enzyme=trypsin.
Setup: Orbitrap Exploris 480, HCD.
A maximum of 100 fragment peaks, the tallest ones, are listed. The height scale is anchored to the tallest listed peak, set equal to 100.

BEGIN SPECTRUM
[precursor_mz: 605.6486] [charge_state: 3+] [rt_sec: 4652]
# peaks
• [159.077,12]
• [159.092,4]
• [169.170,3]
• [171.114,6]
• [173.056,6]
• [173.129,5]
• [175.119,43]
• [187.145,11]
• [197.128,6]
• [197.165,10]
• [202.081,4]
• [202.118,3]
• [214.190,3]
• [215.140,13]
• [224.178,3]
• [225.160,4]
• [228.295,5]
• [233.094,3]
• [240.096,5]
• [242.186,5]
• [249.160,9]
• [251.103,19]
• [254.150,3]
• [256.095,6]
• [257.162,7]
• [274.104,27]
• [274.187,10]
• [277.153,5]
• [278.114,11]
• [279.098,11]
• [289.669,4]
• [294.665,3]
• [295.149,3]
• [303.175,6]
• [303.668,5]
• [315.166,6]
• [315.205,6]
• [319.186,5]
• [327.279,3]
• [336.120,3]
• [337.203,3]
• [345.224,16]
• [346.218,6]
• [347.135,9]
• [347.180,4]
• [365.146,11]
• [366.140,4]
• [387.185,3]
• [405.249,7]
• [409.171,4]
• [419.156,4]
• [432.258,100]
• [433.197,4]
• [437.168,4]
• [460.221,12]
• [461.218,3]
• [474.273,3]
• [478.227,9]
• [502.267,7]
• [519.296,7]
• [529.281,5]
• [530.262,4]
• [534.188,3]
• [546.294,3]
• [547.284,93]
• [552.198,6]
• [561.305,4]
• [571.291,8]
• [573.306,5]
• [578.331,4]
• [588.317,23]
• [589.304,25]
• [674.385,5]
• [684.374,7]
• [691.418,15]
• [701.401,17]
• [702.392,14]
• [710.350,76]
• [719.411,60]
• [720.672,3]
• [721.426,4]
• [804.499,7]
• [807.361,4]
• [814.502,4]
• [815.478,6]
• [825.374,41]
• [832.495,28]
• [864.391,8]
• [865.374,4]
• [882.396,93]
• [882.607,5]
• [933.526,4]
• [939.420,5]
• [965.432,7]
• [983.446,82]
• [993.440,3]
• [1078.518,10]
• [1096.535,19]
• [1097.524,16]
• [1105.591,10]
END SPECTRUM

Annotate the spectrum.
175.119 = y(1) | 274.187 = y(2) | 345.224 = y(3) | 432.258 = y(4) | 547.284 = y(5) | 710.350 = y(6) | 825.374 = y(7) | 882.396 = y(8) | 983.446 = y(9) | 1096.535 = y(10) | 242.186 = b(2) | 405.249 = b(3) | 519.296 = b(4) | 303.668 = b(5)^2+ | 719.411 = b(6) | 832.495 = b(7) | 1105.591 = b(10) | 257.162 = y(2)-NH3 | 529.281 = y(5)-H2O | 530.262 = y(5)-NH3 | 807.361 = y(7)-H2O | 864.391 = y(8)-H2O | 865.374 = y(8)-NH3 | 965.432 = y(9)-H2O | 1078.518 = y(10)-H2O | 224.178 = b(2)-H2O | 225.160 = b(2)-NH3 | 502.267 = b(4)-NH3 | 588.317 = b(5)-H2O | 589.304 = b(5)-NH3 | 294.665 = b(5)-H2O^2+ | 295.149 = b(5)-NH3^2+ | 701.401 = b(6)-H2O | 702.392 = b(6)-NH3 | 815.478 = b(7)-NH3 | 214.190 = a(2) | 691.418 = a(6) | 804.499 = a(7) | 159.077 = int TG | 171.114 = int AV | 173.056 = int GD | 187.145 = int LT-CO | 197.128 = int LT-H2O | 202.081 = int NS | 215.140 = int LT | 249.160 = int LY-CO | 251.103 = int DY-CO | 256.095 = int TGD-H2O | 274.104 = int TGD | 277.153 = int LY | 278.114 = int YN | 279.098 = int DY | 315.166 = int NSI | 336.120 = int GDY | 347.135 = int YNS-H2O | 365.146 = int YNS | 387.185 = int LTGD | 437.168 = int TGDY | 478.227 = int LYNS

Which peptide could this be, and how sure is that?
KLYNSILTGDYDSAVR (99%)